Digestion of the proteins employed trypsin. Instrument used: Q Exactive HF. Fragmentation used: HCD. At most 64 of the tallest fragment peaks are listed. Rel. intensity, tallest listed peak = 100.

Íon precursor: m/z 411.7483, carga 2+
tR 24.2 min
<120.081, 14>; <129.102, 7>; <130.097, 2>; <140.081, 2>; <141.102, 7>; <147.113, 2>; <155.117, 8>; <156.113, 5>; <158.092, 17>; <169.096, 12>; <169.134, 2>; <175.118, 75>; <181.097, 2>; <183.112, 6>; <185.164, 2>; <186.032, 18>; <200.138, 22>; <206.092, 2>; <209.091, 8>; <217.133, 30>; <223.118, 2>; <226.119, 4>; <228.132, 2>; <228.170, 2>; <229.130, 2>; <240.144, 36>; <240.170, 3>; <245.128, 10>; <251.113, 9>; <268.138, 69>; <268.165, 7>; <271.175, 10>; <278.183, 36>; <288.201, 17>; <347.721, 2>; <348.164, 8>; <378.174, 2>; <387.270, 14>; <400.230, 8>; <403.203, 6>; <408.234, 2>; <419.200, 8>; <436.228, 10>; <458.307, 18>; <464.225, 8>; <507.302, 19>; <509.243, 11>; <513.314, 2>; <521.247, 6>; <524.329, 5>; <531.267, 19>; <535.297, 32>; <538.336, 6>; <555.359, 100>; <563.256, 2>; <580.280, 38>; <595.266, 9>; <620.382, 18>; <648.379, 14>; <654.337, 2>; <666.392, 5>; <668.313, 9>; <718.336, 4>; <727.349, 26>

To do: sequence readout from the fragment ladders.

From precursor m/z 411.7483 and charge 2+, the neutral mass comes to 821.482 Da.

Here is the y series, read from the C-terminus and starting from water plus a proton (19.018):
y1 175.118: +156.100 = R
y2 288.201: +113.083 = L/I
y3 387.270: +99.069 = V
y4 458.307: +71.037 = A
y5 555.359: +97.052 = P
Spacing between the final y ion and MH+: 267.13 = an open gap

Reading the b ions from the N-terminus, with a proton (1.007) as the start:
b ion 268.138: +267.131 = an open gap
b ion 436.228: +168.090 = a mass that would fit A + P
b ion 535.297: +99.069 = V
b ion 648.379: +113.082 = L/I
Between the last b ion and the whole peptide (MH+ - H2O): 156.10 = R

That gives [gap 267.131]PAVLR; these steps do not settle the rest. Read L as L or I.

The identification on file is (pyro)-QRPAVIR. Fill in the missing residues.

267.131 Da is (pyro)-QR, whose residues add up to 267.133.
Calculated mass 821.487 Da; observed 821.482 Da.

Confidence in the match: very high, 99%
Fragment ions: 141.102 = int PA-CO | 158.092 = y1-NH3 | 169.096 = int PA | 175.118 = y1 | 240.144 = a2 | 251.113 = b2-NH3 | 268.138 = b2 | 268.165 = int PAV | 271.175 = y2-NH3 | 278.183 = y5²⁺ | 288.201 = y2 | 347.721 = y6-NH3²⁺ | 348.164 = b3-NH3 | 387.270 = y3 | 408.234 = a4 | 419.200 = b4-NH3 | 436.228 = b4 | 458.307 = y4 | 507.302 = a5 | 535.297 = b5 | 538.336 = y5-NH3 | 555.359 = y5 | 620.382 = a6 | 648.379 = b6